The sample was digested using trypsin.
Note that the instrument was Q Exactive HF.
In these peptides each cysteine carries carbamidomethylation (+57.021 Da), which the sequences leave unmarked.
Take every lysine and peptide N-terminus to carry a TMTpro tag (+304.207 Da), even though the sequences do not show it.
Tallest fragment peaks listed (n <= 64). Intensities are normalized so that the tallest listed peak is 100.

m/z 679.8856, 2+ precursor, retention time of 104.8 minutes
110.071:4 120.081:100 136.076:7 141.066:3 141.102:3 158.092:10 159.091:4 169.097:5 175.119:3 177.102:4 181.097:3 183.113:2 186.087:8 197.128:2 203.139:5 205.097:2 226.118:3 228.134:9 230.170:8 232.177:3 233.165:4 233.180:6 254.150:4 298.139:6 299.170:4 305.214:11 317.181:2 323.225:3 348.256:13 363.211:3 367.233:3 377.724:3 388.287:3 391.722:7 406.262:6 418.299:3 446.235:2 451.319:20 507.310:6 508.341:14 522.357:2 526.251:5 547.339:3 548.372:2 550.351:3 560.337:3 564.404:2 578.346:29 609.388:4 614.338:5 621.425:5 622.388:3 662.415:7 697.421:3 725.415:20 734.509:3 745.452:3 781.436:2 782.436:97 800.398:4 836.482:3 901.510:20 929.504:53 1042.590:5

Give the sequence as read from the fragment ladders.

Precursor neutral mass is 1357.757 Da (m/z 679.8856, charge state 2+).

b ladder from the N-terminus, baseline proton = 1.007:
b1 406.262: +405.255 = T with the terminal +304.21
b2 507.310: +101.048 = T
b3 578.346: +71.036 = A
b4 725.415: +147.069 = F
b5 782.436: +57.021 = G
b6 929.504: +147.068 = F
b7 1042.590: +113.086 = L/I
Between the last b ion and the whole peptide (MH+ - H2O): 298.16 = a gap of unknown composition

That gives TTAFGFL<298.16>; these steps do not settle the rest. Leu and Ile weigh the same, so both are written L.

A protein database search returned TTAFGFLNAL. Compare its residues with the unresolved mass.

NAL accounts for the 298.16 gap (calc. 298.164).
The whole peptide comes to 1357.757 Da, against 1357.757 measured.

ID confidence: 99%
Ions assigned:
F immonium: 120.081
int. NA-CO: 158.092
int. FG-CO: 177.102
int. NA: 186.087
y2: 203.139
int. FG: 205.097
int. LN: 228.134
y3-H2O: 299.170
cleaved tag: 305.214
y3: 317.181
b1: 406.262
b2: 507.310
a3: 550.351
b3-H2O: 560.337
b3: 578.346
a4: 697.421
b4: 725.415
b5: 782.436
a6: 901.510
b6: 929.504
b7: 1042.590